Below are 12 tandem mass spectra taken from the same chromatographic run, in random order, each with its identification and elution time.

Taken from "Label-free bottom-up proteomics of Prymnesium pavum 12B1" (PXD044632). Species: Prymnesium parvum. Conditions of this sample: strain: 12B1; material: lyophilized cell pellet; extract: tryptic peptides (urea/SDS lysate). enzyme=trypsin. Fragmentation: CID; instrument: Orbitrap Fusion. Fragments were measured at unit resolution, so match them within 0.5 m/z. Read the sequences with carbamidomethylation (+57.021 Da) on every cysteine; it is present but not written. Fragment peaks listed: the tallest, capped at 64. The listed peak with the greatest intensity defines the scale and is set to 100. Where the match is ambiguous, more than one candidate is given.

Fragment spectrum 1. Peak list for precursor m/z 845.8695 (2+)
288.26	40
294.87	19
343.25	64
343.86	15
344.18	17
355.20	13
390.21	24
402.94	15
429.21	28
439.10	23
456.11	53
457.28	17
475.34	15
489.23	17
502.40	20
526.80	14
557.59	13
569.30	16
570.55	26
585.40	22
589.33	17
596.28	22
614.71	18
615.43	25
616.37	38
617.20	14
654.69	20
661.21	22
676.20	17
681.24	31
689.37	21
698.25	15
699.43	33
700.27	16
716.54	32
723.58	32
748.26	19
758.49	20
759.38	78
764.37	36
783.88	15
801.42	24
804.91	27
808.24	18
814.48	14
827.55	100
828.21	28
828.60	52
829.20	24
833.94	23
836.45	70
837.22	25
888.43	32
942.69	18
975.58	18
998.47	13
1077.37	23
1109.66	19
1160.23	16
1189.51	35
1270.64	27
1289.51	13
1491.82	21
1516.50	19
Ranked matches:
  AQEEEESEEQVDLR [99%]
Matched peaks:
288.26	y_2
502.40	y_4
569.30	b_5-H2O
698.25	b_6-H2O
699.43	b_6-NH3
700.27	b_6-NH3+i
716.54	b_6
759.38	y_6
836.45	prec-H2O(2+)
888.43	y_7
975.58	y_8
1189.51	b_10
1270.64	b_11-H2O
1491.82	y_12
1516.50	b_13
tR = 47.2 min

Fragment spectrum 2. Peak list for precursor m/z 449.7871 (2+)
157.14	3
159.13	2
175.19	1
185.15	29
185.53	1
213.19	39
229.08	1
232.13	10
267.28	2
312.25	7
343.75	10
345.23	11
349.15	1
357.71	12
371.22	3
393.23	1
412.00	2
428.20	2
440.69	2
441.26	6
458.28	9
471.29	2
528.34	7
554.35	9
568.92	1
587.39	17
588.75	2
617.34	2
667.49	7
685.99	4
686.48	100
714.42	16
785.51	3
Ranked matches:
  IVVELIGR [99%]
Matched peaks:
157.14	y_1-H2O
175.19	y_1
185.15	a_2
213.19	b_2
232.13	y_2
312.25	b_3
343.75	y_6(2+)
345.23	y_3
458.28	y_4
554.35	b_5
587.39	y_5
667.49	b_6
686.48	y_6
785.51	y_7
tR = 75.3 min

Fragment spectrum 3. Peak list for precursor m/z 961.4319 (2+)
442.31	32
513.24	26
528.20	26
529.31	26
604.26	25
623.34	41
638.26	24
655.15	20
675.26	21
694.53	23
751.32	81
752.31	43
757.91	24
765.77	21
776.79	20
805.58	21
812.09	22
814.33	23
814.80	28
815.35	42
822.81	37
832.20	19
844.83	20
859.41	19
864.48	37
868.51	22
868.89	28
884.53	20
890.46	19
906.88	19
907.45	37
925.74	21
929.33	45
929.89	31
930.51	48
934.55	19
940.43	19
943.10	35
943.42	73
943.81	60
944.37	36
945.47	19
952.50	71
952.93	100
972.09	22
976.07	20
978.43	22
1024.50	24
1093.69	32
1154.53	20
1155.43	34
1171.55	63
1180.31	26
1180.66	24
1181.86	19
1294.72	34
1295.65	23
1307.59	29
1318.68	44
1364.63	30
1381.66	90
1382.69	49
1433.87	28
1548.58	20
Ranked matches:
  YMFVSNSDNLGATM(ox)DLK [99%]
Matched peaks:
442.31	b_3
513.24	a_4
623.34	y_5
694.53	y_6
751.32	y_7
752.31	y_7+i
805.58	y_15-H2O(2+)
814.33	y_15(2+)
864.48	y_8
952.50	prec-H2O(2+)
978.43	y_9
1093.69	y_10
1154.53	b_10-NH3
1171.55	b_10
1180.66	y_11
1181.86	y_11+i
1294.72	y_12
1295.65	y_12+i
1364.63	y_13-NH3
1381.66	y_13
1382.69	y_13+i
tR = 86.2 min

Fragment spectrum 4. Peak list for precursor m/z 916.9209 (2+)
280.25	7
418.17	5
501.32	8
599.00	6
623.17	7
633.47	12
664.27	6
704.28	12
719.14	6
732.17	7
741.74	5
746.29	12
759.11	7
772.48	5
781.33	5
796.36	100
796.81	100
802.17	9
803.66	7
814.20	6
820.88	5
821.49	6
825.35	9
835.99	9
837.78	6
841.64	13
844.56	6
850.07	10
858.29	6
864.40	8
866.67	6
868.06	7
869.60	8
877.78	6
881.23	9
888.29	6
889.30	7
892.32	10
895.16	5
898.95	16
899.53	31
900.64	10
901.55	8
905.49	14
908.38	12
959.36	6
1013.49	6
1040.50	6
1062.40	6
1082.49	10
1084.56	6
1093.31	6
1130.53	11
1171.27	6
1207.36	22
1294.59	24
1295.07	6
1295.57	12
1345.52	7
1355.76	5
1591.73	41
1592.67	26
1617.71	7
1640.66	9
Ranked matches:
  LQPSLSDCEVASGADGAR [99%]
Matched peaks:
418.17	y_4
633.47	y_7
704.28	y_8
796.36	y_16(2+)
1013.49	b_9-NH3
1207.36	y_12
1294.59	y_13
1591.73	y_16
1592.67	y_16+i
1640.66	b_17-H2O
tR = 62.1 min

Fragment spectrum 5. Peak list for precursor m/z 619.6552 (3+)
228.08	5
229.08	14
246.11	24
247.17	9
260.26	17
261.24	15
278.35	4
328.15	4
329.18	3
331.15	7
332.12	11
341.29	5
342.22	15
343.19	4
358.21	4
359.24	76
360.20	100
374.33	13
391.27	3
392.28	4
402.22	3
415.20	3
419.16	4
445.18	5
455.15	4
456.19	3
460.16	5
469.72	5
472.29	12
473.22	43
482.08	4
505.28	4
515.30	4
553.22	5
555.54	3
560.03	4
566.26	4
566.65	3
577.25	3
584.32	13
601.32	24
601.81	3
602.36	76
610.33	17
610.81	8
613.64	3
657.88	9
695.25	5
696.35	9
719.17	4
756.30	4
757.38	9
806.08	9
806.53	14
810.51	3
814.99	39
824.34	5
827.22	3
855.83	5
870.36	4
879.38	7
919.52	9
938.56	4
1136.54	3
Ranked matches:
  VEDAKPVAQLSDEKAEK [99%]
Matched peaks:
229.08	b_2
360.20	y_6(2+)
415.20	b_4
460.16	y_8(2+)
469.72	b_9(2+)
560.03	y_10(2+)
657.88	y_12(2+)
757.38	y_14(2+)
806.53	y_7
810.51	b_8
814.99	y_15(2+)
879.38	y_16(2+)
919.52	y_8
938.56	b_9
tR = 31.9 min

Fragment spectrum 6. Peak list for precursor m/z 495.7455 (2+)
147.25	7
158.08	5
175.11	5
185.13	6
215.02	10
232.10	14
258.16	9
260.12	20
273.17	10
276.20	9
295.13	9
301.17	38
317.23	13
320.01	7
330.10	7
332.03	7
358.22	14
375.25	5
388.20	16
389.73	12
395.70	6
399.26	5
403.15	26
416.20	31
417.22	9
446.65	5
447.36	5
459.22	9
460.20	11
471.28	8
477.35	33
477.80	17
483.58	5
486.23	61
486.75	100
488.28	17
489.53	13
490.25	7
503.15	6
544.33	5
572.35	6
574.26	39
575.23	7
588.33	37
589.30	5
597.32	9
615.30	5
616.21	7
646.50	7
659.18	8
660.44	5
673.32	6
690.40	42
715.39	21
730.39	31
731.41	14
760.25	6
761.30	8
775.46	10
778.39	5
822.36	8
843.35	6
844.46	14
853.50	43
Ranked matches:
  HYSDLVEK [99%]
Matched peaks:
147.25	y_1
258.16	y_2-H2O
273.17	a_2
276.20	y_2
301.17	b_2
358.22	y_3-NH3 or b_6(2+)
375.25	y_3
388.20	b_3
471.28	y_4-NH3
486.75	prec-H2O(2+)
488.28	y_4
503.15	b_4
616.21	b_5
673.32	y_6-NH3
690.40	y_6
715.39	b_6
844.46	b_7
853.50	y_7
tR = 25.7 min

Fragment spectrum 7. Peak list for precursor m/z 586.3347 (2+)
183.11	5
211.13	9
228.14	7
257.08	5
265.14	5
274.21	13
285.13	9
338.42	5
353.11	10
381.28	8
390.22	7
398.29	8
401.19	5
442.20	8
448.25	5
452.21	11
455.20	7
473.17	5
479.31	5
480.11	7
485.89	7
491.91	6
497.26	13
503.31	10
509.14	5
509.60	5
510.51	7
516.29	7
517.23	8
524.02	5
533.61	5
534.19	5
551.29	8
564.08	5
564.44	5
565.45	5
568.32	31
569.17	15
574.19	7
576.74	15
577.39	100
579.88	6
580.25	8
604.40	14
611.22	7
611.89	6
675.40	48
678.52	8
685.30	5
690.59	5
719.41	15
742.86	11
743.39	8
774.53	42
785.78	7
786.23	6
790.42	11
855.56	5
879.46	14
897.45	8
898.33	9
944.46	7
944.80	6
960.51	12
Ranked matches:
  LNGLVATLNEK [99%]
Matched peaks:
211.13	b_2-NH3
228.14	b_2
285.13	b_3
381.28	b_4-NH3
390.22	y_3
398.29	b_4
479.31	b_5-H2O
497.26	b_5
503.31	y_4
551.29	b_6-NH3
568.32	b_6
569.17	b_6+i
577.39	prec-H2O(2+)
604.40	y_5
675.40	y_6
774.53	y_7
879.46	b_9-NH3
tR = 68.5 min

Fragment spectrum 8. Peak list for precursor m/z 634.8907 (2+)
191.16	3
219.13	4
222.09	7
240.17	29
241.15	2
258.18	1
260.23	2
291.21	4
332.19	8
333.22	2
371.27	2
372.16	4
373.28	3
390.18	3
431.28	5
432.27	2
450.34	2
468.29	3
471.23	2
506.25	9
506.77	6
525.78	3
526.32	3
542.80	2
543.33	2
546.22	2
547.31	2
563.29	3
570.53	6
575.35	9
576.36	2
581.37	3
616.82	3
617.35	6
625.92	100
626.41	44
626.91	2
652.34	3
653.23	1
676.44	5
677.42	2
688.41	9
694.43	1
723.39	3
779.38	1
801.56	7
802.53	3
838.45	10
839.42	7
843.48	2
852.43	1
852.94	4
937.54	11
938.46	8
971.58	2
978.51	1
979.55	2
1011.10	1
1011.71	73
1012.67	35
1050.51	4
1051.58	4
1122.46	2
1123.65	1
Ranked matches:
  EKPILISDLLK [99%]
Matched peaks:
240.17	b_2-H2O
260.23	y_2
450.34	b_4-H2O
468.29	b_4
471.23	y_4-NH3
506.25	y_9(2+)
563.29	b_5-H2O
570.53	y_10(2+)
575.35	y_5
576.36	y_5+i
581.37	b_5
625.92	prec-H2O(2+)
676.44	b_6-H2O
688.41	y_6
694.43	b_6
801.56	y_7
802.53	y_7+i
1011.71	y_9
1012.67	y_9+i
tR = 89.4 min

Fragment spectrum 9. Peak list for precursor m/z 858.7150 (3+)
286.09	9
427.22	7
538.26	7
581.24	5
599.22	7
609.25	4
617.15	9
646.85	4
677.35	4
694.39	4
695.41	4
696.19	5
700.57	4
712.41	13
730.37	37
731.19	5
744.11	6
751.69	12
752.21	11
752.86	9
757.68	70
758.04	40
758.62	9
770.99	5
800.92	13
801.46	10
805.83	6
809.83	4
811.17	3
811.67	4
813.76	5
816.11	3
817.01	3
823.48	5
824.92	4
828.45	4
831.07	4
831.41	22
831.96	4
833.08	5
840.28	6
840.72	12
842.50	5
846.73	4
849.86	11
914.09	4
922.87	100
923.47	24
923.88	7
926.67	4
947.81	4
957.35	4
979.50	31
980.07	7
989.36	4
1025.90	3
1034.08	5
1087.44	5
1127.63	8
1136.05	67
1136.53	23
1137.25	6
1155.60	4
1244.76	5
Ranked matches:
  SSEPSELPSGVIVHNDDMATGM(ox)ER [95%]
Matched peaks:
286.09	b_3-H2O or y_2-H2O
599.22	b_6-H2O
609.25	y_5
617.15	b_6
712.41	b_7-H2O
730.37	b_7
731.19	b_7+i
757.68	y_21(3+)
800.92	y_22(3+)
824.92	b_16(2+)
831.07	y_15(2+)
922.87	y_17(2+)
979.50	y_18(2+)
1034.08	b_20(2+)
1087.44	y_20(2+)
1136.05	y_21(2+) or b_22(2+)
tR = 71.9 min

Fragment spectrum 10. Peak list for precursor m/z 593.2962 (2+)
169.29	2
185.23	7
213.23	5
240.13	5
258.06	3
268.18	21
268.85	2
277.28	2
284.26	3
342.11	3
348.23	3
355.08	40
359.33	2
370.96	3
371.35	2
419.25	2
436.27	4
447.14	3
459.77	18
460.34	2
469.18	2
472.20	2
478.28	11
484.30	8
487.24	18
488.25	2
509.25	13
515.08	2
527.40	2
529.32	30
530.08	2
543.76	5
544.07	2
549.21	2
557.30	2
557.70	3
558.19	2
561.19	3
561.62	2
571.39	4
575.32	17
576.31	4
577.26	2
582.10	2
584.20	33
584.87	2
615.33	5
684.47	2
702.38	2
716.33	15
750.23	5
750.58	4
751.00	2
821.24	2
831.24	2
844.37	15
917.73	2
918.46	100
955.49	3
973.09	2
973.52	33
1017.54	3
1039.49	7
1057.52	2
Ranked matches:
  VIEQTMEAHK [99%]
Matched peaks:
185.23	a_2
213.23	b_2
284.26	y_2
342.11	b_3
355.08	y_3
478.28	y_8-H2O(2+)
484.30	y_4
487.24	y_8(2+)
543.76	y_9(2+)
571.39	b_5
584.20	prec-H2O(2+)
615.33	y_5
684.47	b_6-H2O
702.38	b_6
716.33	y_6
844.37	y_7
955.49	y_8-H2O
973.52	y_8
1039.49	b_9
tR = 22.7 min

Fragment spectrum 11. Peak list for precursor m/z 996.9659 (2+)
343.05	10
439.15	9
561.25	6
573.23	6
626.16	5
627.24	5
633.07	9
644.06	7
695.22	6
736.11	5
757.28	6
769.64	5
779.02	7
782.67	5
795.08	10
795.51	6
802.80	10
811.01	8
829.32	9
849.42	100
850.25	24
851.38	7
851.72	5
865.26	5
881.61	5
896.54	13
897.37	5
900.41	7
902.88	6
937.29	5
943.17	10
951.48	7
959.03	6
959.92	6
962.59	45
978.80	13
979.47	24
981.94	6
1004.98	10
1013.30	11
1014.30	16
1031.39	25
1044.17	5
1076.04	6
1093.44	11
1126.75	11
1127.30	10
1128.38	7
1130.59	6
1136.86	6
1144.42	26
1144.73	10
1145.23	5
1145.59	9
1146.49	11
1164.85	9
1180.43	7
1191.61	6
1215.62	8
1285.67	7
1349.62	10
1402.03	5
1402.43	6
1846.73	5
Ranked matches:
  AETAEAANAAMLPGTCSSIK [99%]
Matched peaks:
573.23	b_6
626.16	b_7-H2O
627.24	b_7-NH3
695.22	y_6
811.01	y_16(2+)
829.32	b_9
849.42	y_8
850.25	y_8+i
900.41	b_10
962.59	y_9
1013.30	b_11-H2O
1014.30	b_11-NH3
1031.39	b_11
1093.44	y_10
1127.30	b_12-NH3
1128.38	b_12-NH3+i
1144.42	b_12
1146.49	y_11-H2O
1349.62	y_13
1846.73	b_19
tR = 70.7 min

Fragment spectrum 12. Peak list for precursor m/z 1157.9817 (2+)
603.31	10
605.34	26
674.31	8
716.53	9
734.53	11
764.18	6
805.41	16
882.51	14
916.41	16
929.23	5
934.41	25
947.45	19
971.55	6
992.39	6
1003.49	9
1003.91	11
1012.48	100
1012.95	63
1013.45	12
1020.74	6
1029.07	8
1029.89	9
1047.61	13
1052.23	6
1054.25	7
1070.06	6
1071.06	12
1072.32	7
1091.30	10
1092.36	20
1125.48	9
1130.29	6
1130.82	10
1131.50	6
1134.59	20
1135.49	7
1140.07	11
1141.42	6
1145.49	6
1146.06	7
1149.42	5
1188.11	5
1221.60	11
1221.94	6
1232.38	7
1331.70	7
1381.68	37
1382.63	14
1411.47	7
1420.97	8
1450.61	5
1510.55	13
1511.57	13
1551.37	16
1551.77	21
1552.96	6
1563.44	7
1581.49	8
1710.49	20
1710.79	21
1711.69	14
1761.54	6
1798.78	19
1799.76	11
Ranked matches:
  MCPQSCGICSSLEAESKEEL [99%]
Matched peaks:
605.34	y_5
734.53	y_6
764.18	b_6
805.41	y_7
916.41	b_8-H2O or y_8-H2O
934.41	b_8 or y_8
1003.49	y_18-H2O(2+)
1012.48	y_18(2+)
1047.61	y_9
1092.36	y_19(2+) or b_19(2+)
1134.59	y_10
1135.49	y_10+i
1221.60	y_11
1381.68	y_12
1382.63	y_12+i
1510.55	b_13
1511.57	b_13+i
1551.77	y_14
1552.96	y_14+i
1563.44	b_14-H2O
1581.49	b_14
1710.79	b_15
1798.78	y_16
1799.76	y_16+i
tR = 88.0 min